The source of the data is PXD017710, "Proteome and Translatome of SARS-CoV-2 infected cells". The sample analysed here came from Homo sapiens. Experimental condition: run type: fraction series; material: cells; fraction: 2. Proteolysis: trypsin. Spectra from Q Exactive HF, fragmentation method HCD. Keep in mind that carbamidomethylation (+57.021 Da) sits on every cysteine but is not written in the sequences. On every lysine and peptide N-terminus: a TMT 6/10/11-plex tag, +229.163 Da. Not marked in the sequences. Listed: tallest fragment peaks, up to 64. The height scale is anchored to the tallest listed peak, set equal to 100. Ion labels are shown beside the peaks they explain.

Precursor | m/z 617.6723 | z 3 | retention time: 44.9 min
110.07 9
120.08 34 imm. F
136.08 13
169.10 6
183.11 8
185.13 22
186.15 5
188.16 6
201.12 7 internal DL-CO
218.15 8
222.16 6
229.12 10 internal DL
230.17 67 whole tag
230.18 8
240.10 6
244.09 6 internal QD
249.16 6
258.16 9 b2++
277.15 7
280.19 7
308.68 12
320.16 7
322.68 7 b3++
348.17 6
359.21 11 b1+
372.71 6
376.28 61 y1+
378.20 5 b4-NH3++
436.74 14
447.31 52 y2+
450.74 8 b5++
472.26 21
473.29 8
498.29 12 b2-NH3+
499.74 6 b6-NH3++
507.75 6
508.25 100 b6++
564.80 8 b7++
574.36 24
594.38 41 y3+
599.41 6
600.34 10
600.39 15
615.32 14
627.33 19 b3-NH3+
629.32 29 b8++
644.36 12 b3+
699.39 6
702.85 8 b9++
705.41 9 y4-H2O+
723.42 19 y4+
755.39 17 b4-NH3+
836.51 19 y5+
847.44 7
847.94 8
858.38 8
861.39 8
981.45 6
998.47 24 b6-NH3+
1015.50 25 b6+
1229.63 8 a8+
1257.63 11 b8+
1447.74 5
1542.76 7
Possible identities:
1. EREQQDLEFAK [confident, 99%]
Calculated monoisotopic mass: 1849.9940 Da
Mass error: +0.6 ppm
Intensity explained: 67%
Bonds covered: 9 of 10
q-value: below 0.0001
Protein match: 26S proteasome non-ATPase regulatory subunit 3 (PSMD3, O43242)
Residues whose order the peaks leave open: none